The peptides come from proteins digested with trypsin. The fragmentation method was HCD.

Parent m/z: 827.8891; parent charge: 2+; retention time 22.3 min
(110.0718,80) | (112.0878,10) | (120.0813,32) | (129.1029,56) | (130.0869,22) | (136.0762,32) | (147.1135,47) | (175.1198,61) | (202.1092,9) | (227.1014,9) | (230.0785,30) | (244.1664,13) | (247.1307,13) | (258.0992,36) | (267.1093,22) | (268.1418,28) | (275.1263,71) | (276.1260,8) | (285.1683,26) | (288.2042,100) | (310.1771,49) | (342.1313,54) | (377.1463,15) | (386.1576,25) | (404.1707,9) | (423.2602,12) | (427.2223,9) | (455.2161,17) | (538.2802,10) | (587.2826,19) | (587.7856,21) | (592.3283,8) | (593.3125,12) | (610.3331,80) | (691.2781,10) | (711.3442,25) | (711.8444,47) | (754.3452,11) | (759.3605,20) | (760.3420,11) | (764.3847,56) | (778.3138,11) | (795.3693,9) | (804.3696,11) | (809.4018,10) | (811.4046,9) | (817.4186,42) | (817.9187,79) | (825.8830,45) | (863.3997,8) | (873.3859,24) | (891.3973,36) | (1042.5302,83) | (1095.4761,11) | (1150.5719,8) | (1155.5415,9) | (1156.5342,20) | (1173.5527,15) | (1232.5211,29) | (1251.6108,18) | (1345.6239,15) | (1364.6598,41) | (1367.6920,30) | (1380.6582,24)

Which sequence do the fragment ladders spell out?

Given a precursor m/z of 827.8891 and a charge of 2+, the neutral mass equals 1653.764 Da.

y-ion ladder, read starting at the C-terminus, from H2O plus a proton (19.018):
y1 147.1135: +128.0957 = K
y2 310.1771: +163.0636 = Y
y3 423.2602: +113.0831 = L/I
y? 764.3847: +341.1245 = an unresolved gap
y? 1150.5719: +386.1872 = an unresolved gap
y? 1251.6108: +101.0389 = T
y? 1380.6582: +129.0474 = E
Difference between MH+ and the last y ion: 274.11 = maybe H + H

b ions in order from the N-terminus, measured from a proton (1.007):
b2 275.1263: +274.1190 = maybe H + H
b3 404.1707: +129.0444 = E
b? 691.2781: +287.1074 = maybe T + W; order not shown
b? 778.3138: +87.0357 = S
b? 891.3973: +113.0835 = L/I
b? 1232.5211: +341.1238 = an unresolved gap
Mass difference, last b ion to MH+ minus H2O: 404.24 = an unresolved gap

The complement of y 1150.5719 lies 186.07 from b 691.2781: maybe W, or A + D, or E + G; order not shown

Partial sequence: {274.1190}ET{186.07}SL{341.1238}LYK. Mass does not tell L from I, so L stands for either.

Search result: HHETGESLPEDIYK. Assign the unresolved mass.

HH accounts for the 274.1190 gap (calc. 274.118).
GE accounts for the 186.07 gap (calc. 186.064).
PED accounts for the 341.1238 gap (calc. 341.122).
The peptide's calculated mass is 1653.763 Da.

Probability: 0.99
Identified fragments: 110.0718 [imm(H)] | 129.1029 [y1-H2O] | 130.0869 [y1-NH3] | 136.0762 [imm(Y)] | 147.1135 [y1] | 247.1307 [a2] | 275.1263 [b2] | 310.1771 [y2] | 342.1313 [int PED] | 386.1576 [b3-H2O] | 404.1707 [b3] | 423.2602 [y3] | 427.2223 [int ESLP] | 455.2161 [int LPED] | 691.2781 [b6] | 759.3605 [y13++] | 764.3847 [y6] | 778.3138 [b7] | 863.3997 [a8] | 873.3859 [b8-H2O] | 891.3973 [b8] | 1150.5719 [y10] | 1232.5211 [b11] | 1251.6108 [y11] | 1380.6582 [y12]